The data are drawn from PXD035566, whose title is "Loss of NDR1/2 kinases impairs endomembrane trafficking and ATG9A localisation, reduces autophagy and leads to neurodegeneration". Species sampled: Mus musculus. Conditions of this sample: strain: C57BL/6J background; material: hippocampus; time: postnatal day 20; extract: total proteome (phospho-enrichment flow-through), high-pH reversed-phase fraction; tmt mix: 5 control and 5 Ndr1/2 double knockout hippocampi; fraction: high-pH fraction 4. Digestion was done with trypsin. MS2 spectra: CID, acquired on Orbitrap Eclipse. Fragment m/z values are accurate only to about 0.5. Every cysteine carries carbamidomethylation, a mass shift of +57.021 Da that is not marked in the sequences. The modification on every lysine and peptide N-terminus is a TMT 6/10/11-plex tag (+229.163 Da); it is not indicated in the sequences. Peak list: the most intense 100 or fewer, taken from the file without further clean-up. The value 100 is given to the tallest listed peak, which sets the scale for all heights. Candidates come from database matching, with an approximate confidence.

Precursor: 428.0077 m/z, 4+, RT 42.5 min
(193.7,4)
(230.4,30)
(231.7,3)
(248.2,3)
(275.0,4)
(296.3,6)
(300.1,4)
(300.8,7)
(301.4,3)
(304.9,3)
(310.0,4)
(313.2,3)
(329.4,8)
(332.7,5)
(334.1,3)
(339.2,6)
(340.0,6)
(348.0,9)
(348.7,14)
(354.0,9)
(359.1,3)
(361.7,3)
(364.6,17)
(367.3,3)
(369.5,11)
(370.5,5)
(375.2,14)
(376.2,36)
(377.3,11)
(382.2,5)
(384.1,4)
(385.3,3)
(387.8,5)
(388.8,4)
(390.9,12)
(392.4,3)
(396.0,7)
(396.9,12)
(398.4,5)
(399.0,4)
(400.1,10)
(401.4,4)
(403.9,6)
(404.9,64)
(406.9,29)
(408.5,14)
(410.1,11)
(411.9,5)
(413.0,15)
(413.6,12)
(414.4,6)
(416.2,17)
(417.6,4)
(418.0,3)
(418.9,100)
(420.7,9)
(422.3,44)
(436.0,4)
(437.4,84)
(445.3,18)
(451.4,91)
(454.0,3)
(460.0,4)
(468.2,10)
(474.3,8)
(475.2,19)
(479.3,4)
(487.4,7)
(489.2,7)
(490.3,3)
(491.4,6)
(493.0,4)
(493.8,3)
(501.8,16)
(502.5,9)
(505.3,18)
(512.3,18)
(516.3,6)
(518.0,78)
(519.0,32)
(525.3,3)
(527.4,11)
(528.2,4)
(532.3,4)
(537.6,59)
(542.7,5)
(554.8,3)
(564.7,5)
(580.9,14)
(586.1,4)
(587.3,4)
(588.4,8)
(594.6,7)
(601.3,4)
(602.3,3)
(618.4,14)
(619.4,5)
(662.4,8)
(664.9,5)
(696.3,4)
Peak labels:
376.2	y1 +K
505.3	y2 +E
618.4	y3 +L
437.4	y5++ +VR
501.8	y6++ +E
537.6	y7++ +A
580.9	y8++ +S
662.4	y9++ +Y
418.9	b5++
468.2	b6++ +V
377.3	y1 13C
Top candidate: RYSAEVRLEK
Reliability: 99%
Modifications: only the fixed ones
Theoretical neutral mass: 1708.0037 Da
Intensity explained: 29%
Bonds covered: 9 of 9
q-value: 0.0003
Organism: Mus musculus